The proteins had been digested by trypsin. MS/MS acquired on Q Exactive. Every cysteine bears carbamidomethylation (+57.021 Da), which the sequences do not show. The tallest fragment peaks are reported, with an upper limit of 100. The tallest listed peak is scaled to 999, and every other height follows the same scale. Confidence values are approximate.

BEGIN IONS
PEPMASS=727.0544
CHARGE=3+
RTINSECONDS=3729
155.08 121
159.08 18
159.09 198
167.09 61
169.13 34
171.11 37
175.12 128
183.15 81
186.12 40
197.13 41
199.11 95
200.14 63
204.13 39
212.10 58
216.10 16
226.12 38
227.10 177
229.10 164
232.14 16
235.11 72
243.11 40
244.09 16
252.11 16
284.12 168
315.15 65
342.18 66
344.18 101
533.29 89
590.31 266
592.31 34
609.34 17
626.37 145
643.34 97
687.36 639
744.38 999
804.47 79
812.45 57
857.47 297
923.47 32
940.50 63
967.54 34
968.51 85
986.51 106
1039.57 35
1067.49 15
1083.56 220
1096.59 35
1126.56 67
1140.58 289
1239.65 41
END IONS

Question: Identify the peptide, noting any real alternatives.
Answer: GKVNQVWQVGPELGPGGMIGR
Match probability: 99%

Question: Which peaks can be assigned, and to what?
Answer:
175.12 → y_1
232.14 → y_2
533.29 → y_5
590.31 → y_6
687.36 → y_7
344.18 → y_7^2+
744.38 → y_8
857.47 → y_9
986.51 → y_10
1083.56 → y_11
1140.58 → y_12
1239.65 → y_13
186.12 → b_2
626.37 → b_6
940.50 → b_8
1039.57 → b_9
1096.59 → b_10
968.51 → y_10-H2O
609.34 → b_6-NH3
923.47 → b_8-NH3
155.08 → internal-GP
171.11 → internal-LG
199.11 → internal-PE-CO
212.10 → internal-GPG
227.10 → internal-PE
243.11 → internal-NQ
284.12 → internal-GPE
315.15 → internal-WQ
342.18 → internal-VNQ
159.09 → imm W

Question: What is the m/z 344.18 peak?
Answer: m/z 344.18 is labelled y_7^2+, which refers to the last 7 residues (PGGMIGR), charge 2+.

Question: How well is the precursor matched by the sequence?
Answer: Calculated m/z 727.0529 implies an error of +2.1 ppm.

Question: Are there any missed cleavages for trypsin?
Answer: 1, C-terminal to K2.